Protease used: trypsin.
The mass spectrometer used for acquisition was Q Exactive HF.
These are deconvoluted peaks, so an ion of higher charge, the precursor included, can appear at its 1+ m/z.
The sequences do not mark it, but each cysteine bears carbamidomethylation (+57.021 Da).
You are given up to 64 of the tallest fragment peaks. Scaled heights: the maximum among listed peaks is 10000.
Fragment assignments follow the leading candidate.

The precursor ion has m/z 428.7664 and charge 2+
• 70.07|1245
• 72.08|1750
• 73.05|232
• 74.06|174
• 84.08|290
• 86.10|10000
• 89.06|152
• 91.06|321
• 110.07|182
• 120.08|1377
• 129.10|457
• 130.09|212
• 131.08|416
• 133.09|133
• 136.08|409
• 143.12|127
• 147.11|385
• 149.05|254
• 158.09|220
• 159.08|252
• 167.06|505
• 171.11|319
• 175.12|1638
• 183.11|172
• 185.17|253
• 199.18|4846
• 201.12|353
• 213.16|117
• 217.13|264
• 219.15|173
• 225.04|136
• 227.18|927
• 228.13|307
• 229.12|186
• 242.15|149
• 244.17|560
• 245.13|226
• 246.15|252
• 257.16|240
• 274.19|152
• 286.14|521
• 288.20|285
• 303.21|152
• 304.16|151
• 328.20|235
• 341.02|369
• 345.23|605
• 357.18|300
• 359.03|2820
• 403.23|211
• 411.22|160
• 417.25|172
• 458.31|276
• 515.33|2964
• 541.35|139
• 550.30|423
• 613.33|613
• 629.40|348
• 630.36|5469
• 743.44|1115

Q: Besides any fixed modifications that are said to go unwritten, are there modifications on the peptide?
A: Yes, the peptide bears deamidation on N3.

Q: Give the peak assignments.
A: 86.10 (immonium L/I), 630.36 (y6), 199.18 (a2), 515.33 (y5), 72.08 (immonium V), 175.12 (y1), 743.44 (y7), 227.18 (b2), 613.33 (y6-NH3), 345.23 (y3), 286.14 (LN[Deamidated]G internal), 201.12 (LN[Deamidated]-CO internal), 171.11 (GL internal), 357.18 (N[Deamidated]GLA internal), 458.31 (y4), 257.16 (y2-NH3), 328.20 (y3-NH3), 158.09 (y1-NH3), 229.12 (LN[Deamidated] internal), 274.19 (y2), 242.15 (GLA internal), 143.12 (GL-CO internal)

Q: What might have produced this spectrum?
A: LLN[Deamidated]GLAVR
How sure: 99%
Alternatives: none found

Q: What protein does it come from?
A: 40S ribosomal protein S3 (SMACR_01921, A0A8S8ZF38), residues 112 to 119.

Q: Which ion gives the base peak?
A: You are looking at immonium L/I at m/z 86.10, which corresponds to the immonium ion of leucine or isoleucine.

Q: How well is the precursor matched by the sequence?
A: The mass error is +0.5 ppm, as the calculated m/z is 428.7662.